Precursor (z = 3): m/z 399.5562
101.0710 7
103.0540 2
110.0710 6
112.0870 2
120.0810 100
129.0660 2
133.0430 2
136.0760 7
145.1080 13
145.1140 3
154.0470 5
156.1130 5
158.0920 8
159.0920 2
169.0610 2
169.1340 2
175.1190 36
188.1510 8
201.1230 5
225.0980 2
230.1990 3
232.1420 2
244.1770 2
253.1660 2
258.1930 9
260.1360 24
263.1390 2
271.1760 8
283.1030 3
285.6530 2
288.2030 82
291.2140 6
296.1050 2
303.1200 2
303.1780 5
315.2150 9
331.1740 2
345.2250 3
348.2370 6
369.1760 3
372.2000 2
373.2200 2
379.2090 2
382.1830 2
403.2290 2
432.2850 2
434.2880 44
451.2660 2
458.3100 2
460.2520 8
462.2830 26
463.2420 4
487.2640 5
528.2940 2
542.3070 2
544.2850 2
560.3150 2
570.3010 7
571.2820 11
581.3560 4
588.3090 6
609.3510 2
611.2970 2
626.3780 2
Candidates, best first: {"[+144.1021]-IGFFQGDIR": 0.99}
Mods: an iTRAQ 4-plex tag on the N-terminus | Elemental formula: C53[13C]3H85N14[15N]O14 | Theoretical neutral mass: 1195.6471 Da | Mass error: -0.3 ppm | Matched intensity: 73% | Backbone bonds with an ion: 8 of 8 | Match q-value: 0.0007
Fragment matches: y1 at 175.1190; y2 at 288.2030; y3 at 403.2290; y4 at 460.2520; y5 at 588.3090; b1 at 258.1930; b2 at 315.2150; b3 at 462.2830; b4 at 609.3510; y1-NH3 at 158.0920; y2-NH3 at 271.1760; y5-H2O at 570.3010; y5-NH3 at 571.2820; y5-H2O++ at 285.6530; a1 at 230.1990; a3 at 434.2880; a4 at 581.3560; imm(Q) at 101.0710; imm(R-NH3) at 112.0870; imm(F) at 120.0810; cleaved tag at 145.1080

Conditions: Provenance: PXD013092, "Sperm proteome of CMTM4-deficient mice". Species of origin: Mus musculus. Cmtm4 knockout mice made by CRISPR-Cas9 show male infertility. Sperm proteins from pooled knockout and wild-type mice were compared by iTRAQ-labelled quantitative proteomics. Sample conditions: material: sperm; itraq mix: Cmtm4 knockout and wild type. Enzyme used for proteolysis: trypsin. Run on Q Exactive.